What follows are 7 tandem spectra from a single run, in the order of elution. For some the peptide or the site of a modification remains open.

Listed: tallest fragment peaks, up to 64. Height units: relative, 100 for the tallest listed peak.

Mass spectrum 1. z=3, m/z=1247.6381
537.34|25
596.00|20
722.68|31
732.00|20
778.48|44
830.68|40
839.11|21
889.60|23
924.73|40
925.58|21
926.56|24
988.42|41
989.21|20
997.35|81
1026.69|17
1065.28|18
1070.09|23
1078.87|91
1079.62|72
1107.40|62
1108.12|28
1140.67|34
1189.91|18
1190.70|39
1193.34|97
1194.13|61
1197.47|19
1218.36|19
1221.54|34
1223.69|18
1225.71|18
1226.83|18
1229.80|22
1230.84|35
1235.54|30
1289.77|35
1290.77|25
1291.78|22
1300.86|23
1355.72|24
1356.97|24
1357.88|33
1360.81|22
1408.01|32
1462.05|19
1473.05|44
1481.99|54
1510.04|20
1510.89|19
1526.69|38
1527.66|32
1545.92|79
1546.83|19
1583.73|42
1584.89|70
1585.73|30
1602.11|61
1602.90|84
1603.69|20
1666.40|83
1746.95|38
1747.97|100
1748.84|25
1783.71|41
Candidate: [+229.1629]-TK[+229.1629]EEMIVATSQTSQ[+0.9840]YGGDLTNTFGAIQYAR with an M+1 precursor
Estimated probability: 0.50
Other candidates: [+229.1629]-TK[+229.1629]EEMIVATSQTSQYGGDLTN[+0.9840]TFGAIQYAR with an M+1 precursor, probability 0.15; [+229.1629]-TK[+229.1629]EEMIVATSQ[+0.9840]TSQYGGDLTNTFGAIQYAR with an M+1 precursor, probability 0.10; [+229.1629]-TK[+229.1629]EEMIVATSQTSQYGGDLTNTFGAIQYAR with an M+2 precursor, probability 0.10
A deamidated peptide is hard to tell from a heavier isotope of the unmodified one.
Protein: Integrin alpha-2 (ITGA2, P17301); Protein's organism: Homo sapiens
What each peak is, taking the likeliest candidate:
537.34: y4
596.00: b6(2+)
778.48: y7
839.11: b11(2+)
889.60: b12(2+)
1026.69: y9
1070.09: b15-H2O(2+)
1078.87: b15(2+)
1107.40: b16(2+)
1140.67: y10
1190.70: b6 or y22(2+)
1223.69: y11-H2O
1289.77: b7
1290.77: b7 M+1
1300.86: b20(2+)
1357.88: b21(2+)
1360.81: b8
1408.01: b22(2+)
1462.05: b9 or y27(2+)
1481.99: b23(2+)
1526.69: y14 or y28(2+)
1545.92: b25(2+)
1583.73: y15
1602.11: b26(2+)
1666.40: b27(2+)
1746.95: y16
1747.97: b28(2+)
1783.71: b29(2+)

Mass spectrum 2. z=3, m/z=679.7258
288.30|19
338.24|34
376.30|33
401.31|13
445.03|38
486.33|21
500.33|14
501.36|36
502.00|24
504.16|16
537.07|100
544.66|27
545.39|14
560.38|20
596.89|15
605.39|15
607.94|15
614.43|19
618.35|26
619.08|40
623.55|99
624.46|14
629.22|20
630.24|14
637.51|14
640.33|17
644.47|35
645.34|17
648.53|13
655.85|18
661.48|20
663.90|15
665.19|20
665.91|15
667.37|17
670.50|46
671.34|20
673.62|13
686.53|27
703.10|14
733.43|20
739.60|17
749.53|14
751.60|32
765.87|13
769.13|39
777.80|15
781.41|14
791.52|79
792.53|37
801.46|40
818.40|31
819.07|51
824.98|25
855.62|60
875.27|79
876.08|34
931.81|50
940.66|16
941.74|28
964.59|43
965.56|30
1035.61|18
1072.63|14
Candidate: [+229.1629]-LTSIFPIAYDGEVLLR with an M+1 precursor
Estimated probability: 0.99
Other candidates: none close
Protein: E3 ubiquitin-protein ligase MYCBP2 (MYCBP2, O75592); Protein's organism: Homo sapiens
What each peak is:
288.30: y2
401.31: y3
500.33: y4
537.07: b8(2+)
618.35: b9(2+)
623.55: y11(2+)
644.47: b4
645.34: b4 M+1
673.62: prec-H2O(3+)
686.53: y6
769.13: b12(2+)
791.52: b5
792.53: b5 M+1
801.46: y7
818.40: b13(2+)
875.27: b14(2+)
931.81: b15(2+)
964.59: y8
965.56: y8 M+1
1035.61: y9
1072.63: b8

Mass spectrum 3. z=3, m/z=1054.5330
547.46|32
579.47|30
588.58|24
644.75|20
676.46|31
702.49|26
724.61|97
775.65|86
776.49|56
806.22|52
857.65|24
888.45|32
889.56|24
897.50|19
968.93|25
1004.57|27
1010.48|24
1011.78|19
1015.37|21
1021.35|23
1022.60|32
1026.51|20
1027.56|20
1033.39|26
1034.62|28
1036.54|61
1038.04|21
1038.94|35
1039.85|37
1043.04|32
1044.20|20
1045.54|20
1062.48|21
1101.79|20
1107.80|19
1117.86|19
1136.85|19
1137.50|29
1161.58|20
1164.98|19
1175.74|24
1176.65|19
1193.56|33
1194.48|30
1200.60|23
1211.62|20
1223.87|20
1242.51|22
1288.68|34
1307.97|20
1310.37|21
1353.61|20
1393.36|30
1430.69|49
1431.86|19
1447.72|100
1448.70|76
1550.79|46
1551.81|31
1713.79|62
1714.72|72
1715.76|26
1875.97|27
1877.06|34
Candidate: [+229.1629]-LMSDPDSSIIDFYPEDFAIDLN[+0.9840]GK[+229.1629]
Estimated probability: 0.65
Other candidates: [+229.1629]-LMSDPDSSIIDFYPEDFAIDLNGK[+229.1629] with an M+1 precursor, probability 0.25
A deamidated peptide is hard to tell from a heavier isotope of the unmodified one.
Protein: 5'-3' exoribonuclease 2 (XRN2, Q9H0D6); Protein's organism: Homo sapiens
What each peak is, taking the likeliest candidate:
676.46: b4 or y10(2+)
702.49: b11(2+)
776.49: y5
806.22: y12(2+)
857.65: b13(2+)
888.45: b6
889.56: y6
1062.48: b8
1101.79: b17(2+)
1137.50: y18(2+) or b18(2+)
1175.74: b9
1176.65: b9 M+1
1193.56: b19(2+)
1288.68: b10
1307.97: b21(2+)
1550.79: b12
1551.81: b12 M+1
1713.79: b13
1714.72: b13 M+1

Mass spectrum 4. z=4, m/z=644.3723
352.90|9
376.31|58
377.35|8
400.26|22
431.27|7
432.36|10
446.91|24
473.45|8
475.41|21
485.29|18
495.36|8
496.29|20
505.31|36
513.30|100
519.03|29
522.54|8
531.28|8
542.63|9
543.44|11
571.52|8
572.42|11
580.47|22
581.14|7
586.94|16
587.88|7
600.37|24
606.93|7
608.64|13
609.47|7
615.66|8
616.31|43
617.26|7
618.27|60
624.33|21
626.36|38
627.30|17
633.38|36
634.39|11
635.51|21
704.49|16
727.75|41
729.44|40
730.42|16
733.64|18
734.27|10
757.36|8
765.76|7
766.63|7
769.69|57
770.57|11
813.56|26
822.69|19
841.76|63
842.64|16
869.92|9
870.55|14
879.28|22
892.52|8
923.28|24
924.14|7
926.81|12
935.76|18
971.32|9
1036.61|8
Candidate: [+229.1629]-AWELYGSPNALVLLIAQEK[+229.1629] with an M+1 precursor
Estimated probability: 0.98
Other candidates: none close
Protein: Glutathione synthetase (GSS, P48637); Protein's organism: Homo sapiens
What each peak is:
352.90: y4(2+)
376.31: y1
377.35: y1 M+1
505.31: y2
522.54: y7(2+)
616.31: b3
617.26: b3 M+1
624.33: b9(2+)
633.38: y3
634.39: y3 M+1
704.49: y4
729.44: b4
730.42: b4 M+1
769.69: y12(2+)
822.69: b13(2+)
841.76: y14(2+)
879.28: b14(2+)
892.52: b5
923.28: y15(2+)
935.76: b15(2+)
1036.61: b7

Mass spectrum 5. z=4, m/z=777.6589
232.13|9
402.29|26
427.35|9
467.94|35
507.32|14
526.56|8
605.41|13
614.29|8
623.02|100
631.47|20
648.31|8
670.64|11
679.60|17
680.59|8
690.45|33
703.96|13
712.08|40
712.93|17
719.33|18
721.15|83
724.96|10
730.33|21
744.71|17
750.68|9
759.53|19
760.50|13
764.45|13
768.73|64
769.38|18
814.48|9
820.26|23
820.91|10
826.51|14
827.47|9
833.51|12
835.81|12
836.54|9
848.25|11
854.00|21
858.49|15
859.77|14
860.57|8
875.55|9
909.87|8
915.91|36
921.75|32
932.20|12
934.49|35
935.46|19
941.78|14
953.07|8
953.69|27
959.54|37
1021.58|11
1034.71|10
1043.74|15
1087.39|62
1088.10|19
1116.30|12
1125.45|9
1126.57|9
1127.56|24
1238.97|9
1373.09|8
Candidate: [+229.1629]-EFVGGNTPNVLTLVDNWYQVTQGIGR with an M+1 precursor
Estimated probability: 0.98
Other candidates: none close
Protein: Apolipoprotein L2 (APOL2, Q9BQE5); Protein's organism: Homo sapiens
What each peak is:
232.13: y2
402.29: y4
467.94: b7(2+)
605.41: b3
614.29: y6-NH3
623.02: b10(2+)
631.47: y6
719.33: b5
730.33: y7
768.73: y13(2+)
833.51: b6
858.49: y8
875.55: y15(2+)
932.20: y16(2+)
934.49: b7
935.46: b7 M+1
941.78: b16-H2O(2+)
1021.58: y9
1034.71: b17-H2O(2+)
1043.74: b17(2+)
1087.39: y19(2+)
1116.30: b18-H2O(2+)
1125.45: b18(2+)
1127.56: b9-H2O
1238.97: b20(2+)

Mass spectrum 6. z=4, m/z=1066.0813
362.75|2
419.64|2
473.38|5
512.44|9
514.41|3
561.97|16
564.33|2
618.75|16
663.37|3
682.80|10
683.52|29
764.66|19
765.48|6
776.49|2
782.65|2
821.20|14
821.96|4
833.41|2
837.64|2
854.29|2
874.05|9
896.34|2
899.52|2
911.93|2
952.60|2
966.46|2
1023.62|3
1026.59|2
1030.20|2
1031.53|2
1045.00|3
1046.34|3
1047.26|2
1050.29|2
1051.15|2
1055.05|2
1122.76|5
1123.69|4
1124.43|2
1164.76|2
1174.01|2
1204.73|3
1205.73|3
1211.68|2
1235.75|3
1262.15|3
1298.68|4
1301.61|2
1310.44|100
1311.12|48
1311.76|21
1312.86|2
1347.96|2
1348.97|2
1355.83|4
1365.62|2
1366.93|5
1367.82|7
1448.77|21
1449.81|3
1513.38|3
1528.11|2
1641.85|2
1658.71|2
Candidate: [+229.1629]-GVQPLLDAVLEYLPNPSEVQNYAILNK[+229.1629]EDDSK[+229.1629] with an M+2 precursor
Estimated probability: 0.55
Other candidates: [+229.1629]-GVQPLLDAVLEYLPN[+0.9840]PSEVQNYAILNK[+229.1629]EDDSK[+229.1629] with an M+1 precursor, probability 0.20; [+229.1629]-GVQPLLDAVLEYLPNPSEVQN[+0.9840]YAILNK[+229.1629]EDDSK[+229.1629] with an M+1 precursor, probability 0.05; [+229.1629]-GVQPLLDAVLEYLPNPSEVQNYAILN[+0.9840]K[+229.1629]EDDSK[+229.1629] with an M+1 precursor, probability 0.05; something else, probability 0.15
A deamidated peptide is hard to tell from a heavier isotope of the unmodified one.
Protein: Elongation factor G, mitochondrial (GFM1, Q96RP9); Protein's organism: Homo sapiens
What each peak is, taking the likeliest candidate:
512.44: b8(2+)
514.41: b3
561.97: b9(2+)
618.75: b10(2+)
682.80: b11(2+)
764.66: b12(2+)
821.20: b13(2+)
874.05: y19(3+)
952.60: b7
1023.62: b8
1122.76: b9
1204.73: y17(2+)
1235.75: b10
1310.44: y19(2+)
1366.93: y20(2+)

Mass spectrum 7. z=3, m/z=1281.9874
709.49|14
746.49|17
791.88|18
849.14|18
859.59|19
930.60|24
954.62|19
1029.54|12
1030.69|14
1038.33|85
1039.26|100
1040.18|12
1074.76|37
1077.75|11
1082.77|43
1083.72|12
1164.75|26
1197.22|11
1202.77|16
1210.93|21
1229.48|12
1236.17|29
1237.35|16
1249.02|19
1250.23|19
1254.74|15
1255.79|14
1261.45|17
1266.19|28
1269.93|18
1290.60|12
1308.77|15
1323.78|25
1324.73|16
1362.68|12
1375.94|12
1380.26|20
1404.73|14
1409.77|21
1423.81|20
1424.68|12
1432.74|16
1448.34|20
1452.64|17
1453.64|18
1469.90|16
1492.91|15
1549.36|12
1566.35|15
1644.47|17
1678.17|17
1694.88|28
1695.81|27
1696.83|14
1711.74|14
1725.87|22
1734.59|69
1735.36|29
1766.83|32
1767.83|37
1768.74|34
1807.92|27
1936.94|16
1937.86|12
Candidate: [+229.1629]-INSC[+57.0215]FSANTVEEIIENLQQDGSSFALEQLK[+229.1629] with an M+1 precursor
Estimated probability: 0.80
Other candidates: something else, probability 0.20
What each peak is:
746.49: y4
859.59: y5
930.60: y6
1077.75: y7
1082.77: b17(2+)
1164.75: y8
1210.93: b19(2+)
1308.77: y10
1323.78: b10
1324.73: b10 M+1
1423.81: y11
1424.68: y11 M+1
1448.34: b24-H2O(2+)
1453.64: y24(2+)
1492.91: b25(2+)
1549.36: b26(2+)
1678.17: b28(2+)
1694.88: b13
1695.81: b13 M+1
1734.59: b29(2+)
1807.92: b14
1936.94: b15
1937.86: b15 M+1

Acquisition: Species sampled: Homo sapiens. The protease here was trypsin. The fragmentation method was CID, and the measurements were made on Orbitrap Fusion Lumos. Fragment masses are of low resolution, good to about 0.5 m/z.